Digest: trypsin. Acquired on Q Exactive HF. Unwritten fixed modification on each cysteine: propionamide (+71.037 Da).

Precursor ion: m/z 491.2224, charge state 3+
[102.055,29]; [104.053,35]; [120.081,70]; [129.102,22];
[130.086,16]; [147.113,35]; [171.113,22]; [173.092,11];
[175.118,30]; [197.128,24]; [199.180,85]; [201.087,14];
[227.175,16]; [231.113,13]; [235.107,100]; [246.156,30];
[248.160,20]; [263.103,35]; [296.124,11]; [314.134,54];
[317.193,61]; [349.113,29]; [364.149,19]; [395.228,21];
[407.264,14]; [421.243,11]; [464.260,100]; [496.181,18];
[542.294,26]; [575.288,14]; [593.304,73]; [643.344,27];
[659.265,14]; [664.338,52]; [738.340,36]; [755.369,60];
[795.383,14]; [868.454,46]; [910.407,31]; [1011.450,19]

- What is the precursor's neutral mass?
  The m/z less the proton mass (1.00728), all multiplied by 3, is 1470.645 Da.

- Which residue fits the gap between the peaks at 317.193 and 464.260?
  The difference is 147.067, which corresponds to phenylalanine (F), residue mass 147.068.

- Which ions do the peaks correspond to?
  * 175.118 = y1 +R
* 246.156 = y2 +A
* 317.193 = y3 +A
* 464.260 = y4 +F
* 593.304 = y5 +E
* 664.338 = y6 +A
* 795.383 = y7 +M
* 910.407 = y8 +D
* 1011.450 = y9 +T
* 263.103 = b2 +DF
* 364.149 = b3 +T
* 575.288 = y5-H2O
* 659.265 = b6-H2O
* 235.107 = a2
* 173.092 = internal AE-CO
* 201.087 = internal AE
* 296.124 = internal PTD-H2O
* 314.134 = internal PTD
* 102.055 = immonium E
* 104.053 = immonium M
* 120.081 = immonium F

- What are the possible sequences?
  DFTPTDMAEFAAR - secure, 99%

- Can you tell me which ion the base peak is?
  m/z 235.107 = a2; the first 2 residues (DF), charge 1+, minus CO.

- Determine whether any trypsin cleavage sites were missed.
  No missed cleavages.

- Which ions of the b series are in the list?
  b2 and b3.